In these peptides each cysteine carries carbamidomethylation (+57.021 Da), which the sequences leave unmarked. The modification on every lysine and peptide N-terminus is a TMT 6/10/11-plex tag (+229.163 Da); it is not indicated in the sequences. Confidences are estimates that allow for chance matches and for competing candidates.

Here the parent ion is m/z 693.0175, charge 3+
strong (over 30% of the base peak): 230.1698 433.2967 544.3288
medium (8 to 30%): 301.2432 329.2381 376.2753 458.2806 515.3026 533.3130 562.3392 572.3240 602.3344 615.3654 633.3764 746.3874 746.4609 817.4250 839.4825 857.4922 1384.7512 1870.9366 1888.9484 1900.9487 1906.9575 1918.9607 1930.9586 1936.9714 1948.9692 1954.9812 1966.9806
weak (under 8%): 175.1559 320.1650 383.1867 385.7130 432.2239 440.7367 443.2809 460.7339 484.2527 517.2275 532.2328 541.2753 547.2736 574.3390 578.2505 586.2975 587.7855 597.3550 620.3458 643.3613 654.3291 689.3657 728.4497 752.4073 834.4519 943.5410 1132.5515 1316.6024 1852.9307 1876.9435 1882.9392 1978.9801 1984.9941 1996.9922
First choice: VEGSSTASSGSQLAEGK and an aluminium ion in place of three protons (+23.958 Da), position not fixed by the fragments (90%)
Organism: Mus musculus
Annotation:
ion	m/z
y1	376.2753
y2	433.2967
y3	586.2975
y5++	385.7130
b1	329.2381
b2	458.2806
b3	515.3026
b4	602.3344
b5	689.3657
y4-H2O++	320.1650
y5-H2O	752.4073
y6-H2O++	440.7367
y7-H2O++	484.2527
a1	301.2432
a4	574.3390
cleaved tag	230.1698

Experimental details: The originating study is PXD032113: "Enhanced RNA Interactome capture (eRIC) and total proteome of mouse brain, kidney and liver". This sample is of Mus musculus origin. Conditions of this sample: strain: C57BL/6J; genotype: wild type. Digest: trypsin. Instrument = Orbitrap Fusion Lumos.